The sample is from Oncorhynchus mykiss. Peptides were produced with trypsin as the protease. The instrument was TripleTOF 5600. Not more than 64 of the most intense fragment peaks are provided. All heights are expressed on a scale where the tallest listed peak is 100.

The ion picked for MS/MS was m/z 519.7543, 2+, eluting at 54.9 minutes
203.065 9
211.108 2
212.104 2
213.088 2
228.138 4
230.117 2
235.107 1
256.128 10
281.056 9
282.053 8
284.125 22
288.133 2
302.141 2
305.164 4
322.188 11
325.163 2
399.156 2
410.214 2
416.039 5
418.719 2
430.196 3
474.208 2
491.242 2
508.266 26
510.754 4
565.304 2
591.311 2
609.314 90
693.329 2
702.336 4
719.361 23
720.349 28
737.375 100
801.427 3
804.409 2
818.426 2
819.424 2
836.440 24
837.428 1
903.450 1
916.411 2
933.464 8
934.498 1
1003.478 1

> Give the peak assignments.
y(2)+ 322.19, y(3)+ 508.27, y(4)+ 609.31, y(4)++ 305.16, y(5)+ 737.38, y(6)+ 836.44, y(6)++ 418.72, b(2)+ 203.07, b(4)+ 430.20, y(3)-NH3+ 491.24, y(4)-H2O+ 591.31, y(5)-H2O+ 719.36, y(5)-NH3+ 720.35, y(6)-H2O+ 818.43, y(6)-NH3+ 819.42, y(6)-NH3++ 410.21, b(3)-H2O+ 284.13, precursor-H2O++ 510.75, int TW 288.13

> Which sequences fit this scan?
DSVQTWFR (high)

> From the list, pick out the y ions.
y2, y3, y4, y5 and y6.